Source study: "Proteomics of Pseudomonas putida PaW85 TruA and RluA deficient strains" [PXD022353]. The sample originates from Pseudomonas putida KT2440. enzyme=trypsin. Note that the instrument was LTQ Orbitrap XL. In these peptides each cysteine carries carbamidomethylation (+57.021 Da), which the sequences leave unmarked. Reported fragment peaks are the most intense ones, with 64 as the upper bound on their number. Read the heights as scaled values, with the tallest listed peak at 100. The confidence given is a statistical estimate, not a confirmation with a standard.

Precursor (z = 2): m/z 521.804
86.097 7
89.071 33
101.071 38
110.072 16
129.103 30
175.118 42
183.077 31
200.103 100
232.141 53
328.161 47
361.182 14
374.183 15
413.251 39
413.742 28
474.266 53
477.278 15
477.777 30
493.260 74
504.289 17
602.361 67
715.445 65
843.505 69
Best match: AQQLKIEGR (prob. 99%)
Molecular formula: C44H79N15O14
Calculated mass: 1041.5931 Da
Bond coverage: 7 of 8
From protein: 4-guanidinobutyraldehyde dehydrogenase (kauB, Q88CA3)
Residues: 13-21
Organism: Pseudomonas putida
Residues whose order the peaks leave open: A1-Q2
Annotated peaks: 175.118 = y1, 232.141 = y2, 361.182 = y3, 474.266 = y4, 602.361 = y5, 715.445 = y6, 843.505 = y7, 200.103 = b2, 328.161 = b3, 413.251 = y7-H2O^2, 413.742 = y7-NH3^2, 477.278 = y8-H2O^2, 477.777 = y8-NH3^2, 183.077 = b2-NH3, 86.097 = imm(L/I), 101.071 = imm(Q)